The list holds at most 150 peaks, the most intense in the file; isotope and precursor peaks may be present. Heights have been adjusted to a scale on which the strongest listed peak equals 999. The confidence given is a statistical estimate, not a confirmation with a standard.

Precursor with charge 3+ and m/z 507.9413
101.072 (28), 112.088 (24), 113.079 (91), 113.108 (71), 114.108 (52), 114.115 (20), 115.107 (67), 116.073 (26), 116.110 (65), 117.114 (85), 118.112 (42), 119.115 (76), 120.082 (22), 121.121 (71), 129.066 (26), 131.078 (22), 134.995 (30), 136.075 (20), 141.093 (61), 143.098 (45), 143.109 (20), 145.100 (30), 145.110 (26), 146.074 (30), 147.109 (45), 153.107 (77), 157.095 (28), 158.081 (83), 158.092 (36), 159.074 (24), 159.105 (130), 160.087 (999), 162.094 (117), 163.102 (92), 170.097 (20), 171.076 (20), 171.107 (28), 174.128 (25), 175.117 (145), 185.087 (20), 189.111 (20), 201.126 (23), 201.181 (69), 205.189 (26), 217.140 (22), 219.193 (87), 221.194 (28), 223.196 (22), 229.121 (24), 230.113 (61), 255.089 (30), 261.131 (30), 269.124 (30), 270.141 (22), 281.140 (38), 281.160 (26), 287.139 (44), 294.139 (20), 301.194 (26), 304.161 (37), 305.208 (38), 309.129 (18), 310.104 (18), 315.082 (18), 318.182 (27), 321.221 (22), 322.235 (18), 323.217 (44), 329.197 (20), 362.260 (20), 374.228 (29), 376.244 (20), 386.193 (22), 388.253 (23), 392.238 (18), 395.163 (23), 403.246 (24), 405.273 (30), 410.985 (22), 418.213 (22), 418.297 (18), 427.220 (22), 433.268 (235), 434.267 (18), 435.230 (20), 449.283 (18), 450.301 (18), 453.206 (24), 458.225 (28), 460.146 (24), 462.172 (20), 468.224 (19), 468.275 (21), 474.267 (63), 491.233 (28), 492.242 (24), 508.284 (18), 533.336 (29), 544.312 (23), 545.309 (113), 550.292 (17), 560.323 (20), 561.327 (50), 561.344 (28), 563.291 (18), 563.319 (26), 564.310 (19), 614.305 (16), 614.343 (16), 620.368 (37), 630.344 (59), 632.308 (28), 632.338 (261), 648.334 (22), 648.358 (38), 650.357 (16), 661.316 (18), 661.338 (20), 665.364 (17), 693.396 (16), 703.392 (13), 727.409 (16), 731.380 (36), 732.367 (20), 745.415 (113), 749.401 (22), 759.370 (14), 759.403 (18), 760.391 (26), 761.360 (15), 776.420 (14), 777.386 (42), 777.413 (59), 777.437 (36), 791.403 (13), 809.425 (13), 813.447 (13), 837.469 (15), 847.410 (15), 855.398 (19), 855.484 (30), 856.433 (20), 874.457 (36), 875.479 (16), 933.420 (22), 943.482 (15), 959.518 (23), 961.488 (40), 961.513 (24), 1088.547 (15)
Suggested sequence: [iTRAQ8plex]-QQSEISAAVER
Confidence: 99%
Next best: none found
Calculated mass: 1520.8101 Da
Error: -5.3 ppm
Matched intensity: 35%
Backbone bonds with an ion: 9 of 10
Source protein: Protein PRRC2C (Prrc2c, Q3TLH4)
Residues: 452-462
Species: Mus musculus
Peak assignments:
101.072: imm. Q
113.108: reporter
114.108: reporter
114.115: reporter
115.107: reporter
116.110: reporter
117.114: reporter
118.112: reporter
119.115: reporter
121.121: reporter
158.092: y1-NH3
175.117: y1
229.121: y4-NH3²⁺
230.113: internal SAA
287.139: y2-NH3
304.161: y2
405.273: a1
433.268: b1
434.267: b1 isotope
458.225: internal QSEI
474.267: y4
533.336: a2
545.309: y5
561.327: b2
620.368: a3
630.344: b3-H2O
632.338: y6
648.358: b3
727.409: y7-H2O
745.415: y7
749.401: a4
759.403: b4-H2O
777.413: b4
856.433: y8-H2O
874.457: y8
943.482: y9-H2O
959.518: b6-H2O
961.488: y9

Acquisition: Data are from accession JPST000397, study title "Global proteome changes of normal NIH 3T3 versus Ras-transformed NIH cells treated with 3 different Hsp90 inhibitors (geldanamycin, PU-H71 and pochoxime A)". The analysed material came from Mus musculus. The sample: material: cultured fibroblast cells; time: 24 h treatment; medium: DMEM with 10% fetal bovine serum; mixed in run: normal NIH-3T3 and Ras-transformed NIH-3T3 cells treated with vehicle (DMSO), geldanamycin, PU-H71 or pochoxime A. The proteins underwent trypsin digestion. Spectra from TripleTOF 5600.